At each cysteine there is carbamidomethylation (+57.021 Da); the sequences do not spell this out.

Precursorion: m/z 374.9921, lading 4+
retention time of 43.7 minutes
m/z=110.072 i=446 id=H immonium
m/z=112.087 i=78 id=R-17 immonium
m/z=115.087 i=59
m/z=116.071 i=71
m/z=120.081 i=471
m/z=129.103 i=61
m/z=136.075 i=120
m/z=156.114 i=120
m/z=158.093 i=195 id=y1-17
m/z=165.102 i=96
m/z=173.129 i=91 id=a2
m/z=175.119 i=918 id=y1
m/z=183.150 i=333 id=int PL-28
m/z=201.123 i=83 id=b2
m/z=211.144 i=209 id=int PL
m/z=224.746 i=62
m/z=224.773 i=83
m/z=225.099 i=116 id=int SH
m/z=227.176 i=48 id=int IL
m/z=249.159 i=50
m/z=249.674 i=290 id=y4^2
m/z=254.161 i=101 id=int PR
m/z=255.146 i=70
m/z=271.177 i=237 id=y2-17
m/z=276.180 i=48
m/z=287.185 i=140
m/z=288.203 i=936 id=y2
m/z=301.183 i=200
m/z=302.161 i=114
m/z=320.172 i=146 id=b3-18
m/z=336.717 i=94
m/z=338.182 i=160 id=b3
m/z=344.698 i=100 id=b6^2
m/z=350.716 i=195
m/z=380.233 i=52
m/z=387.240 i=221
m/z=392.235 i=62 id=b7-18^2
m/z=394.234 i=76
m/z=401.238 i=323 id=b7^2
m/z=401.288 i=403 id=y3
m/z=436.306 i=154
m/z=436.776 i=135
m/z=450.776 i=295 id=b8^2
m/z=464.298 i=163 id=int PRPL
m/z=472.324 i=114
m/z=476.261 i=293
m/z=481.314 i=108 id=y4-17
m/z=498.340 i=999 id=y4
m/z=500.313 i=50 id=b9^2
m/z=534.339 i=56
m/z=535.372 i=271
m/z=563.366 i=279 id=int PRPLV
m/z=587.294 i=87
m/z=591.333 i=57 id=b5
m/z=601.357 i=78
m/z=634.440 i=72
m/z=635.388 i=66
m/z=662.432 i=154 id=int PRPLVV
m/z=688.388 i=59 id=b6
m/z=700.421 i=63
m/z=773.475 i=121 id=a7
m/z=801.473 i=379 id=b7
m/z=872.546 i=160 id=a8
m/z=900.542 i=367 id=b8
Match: LSHPRPLVVPILR
Certainty: 0.99
Lower-ranked matches: none found
Modifications: none
Precursor mass error: +2.8 ppm
Explained intensity: 69%
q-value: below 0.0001
Taxon: Streptomyces peucetius
Measured neutral mass: 1495.939 Da
Stretches of unproven order: L1-S2, P4-R5

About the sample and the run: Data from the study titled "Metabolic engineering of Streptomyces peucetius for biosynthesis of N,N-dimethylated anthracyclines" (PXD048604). Source organism: Streptomyces peucetius subsp. caesius. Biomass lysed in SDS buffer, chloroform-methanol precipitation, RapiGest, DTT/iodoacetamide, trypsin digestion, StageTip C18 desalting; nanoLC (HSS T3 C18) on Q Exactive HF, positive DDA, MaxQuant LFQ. Proteolysis was carried out with trypsin. The measurements used Q Exactive HF as the mass spectrometer and HCD for fragmentation.